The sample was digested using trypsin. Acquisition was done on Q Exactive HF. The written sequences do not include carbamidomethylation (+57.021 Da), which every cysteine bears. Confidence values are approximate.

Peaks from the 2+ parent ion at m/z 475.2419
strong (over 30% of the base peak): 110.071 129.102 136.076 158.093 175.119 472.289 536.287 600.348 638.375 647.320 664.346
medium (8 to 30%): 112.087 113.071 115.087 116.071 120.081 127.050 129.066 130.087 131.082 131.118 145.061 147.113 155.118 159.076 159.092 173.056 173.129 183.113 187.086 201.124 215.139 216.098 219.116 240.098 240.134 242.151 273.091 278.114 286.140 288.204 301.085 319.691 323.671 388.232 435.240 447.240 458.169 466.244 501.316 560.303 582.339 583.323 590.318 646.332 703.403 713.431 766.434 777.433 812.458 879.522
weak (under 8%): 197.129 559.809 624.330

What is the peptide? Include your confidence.
GDLQTM(ox)LR (confidence 99%)

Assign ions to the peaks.
| m/z | ion |
|---|---|
| 112.087 | Imm-R-NH3 |
| 145.061 | a2 |
| 158.093 | y1-NH3 |
| 173.056 | b2 |
| 175.119 | y1 |
| 286.140 | b3 |
| 288.204 | y2 |
| 323.671 | y5-H2O++ |
| 435.240 | y3 |
| 472.289 | y4-CH4SO |
| 536.287 | y4 |
| 600.348 | y5-CH4SO |
| 646.332 | y5-H2O |
| 647.320 | y5-NH3 |
| 664.346 | y5 |
| 713.431 | y6-CH4SO |
| 777.433 | y6 |

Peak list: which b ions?
b2 and b3.

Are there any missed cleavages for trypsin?
Zero missed sites.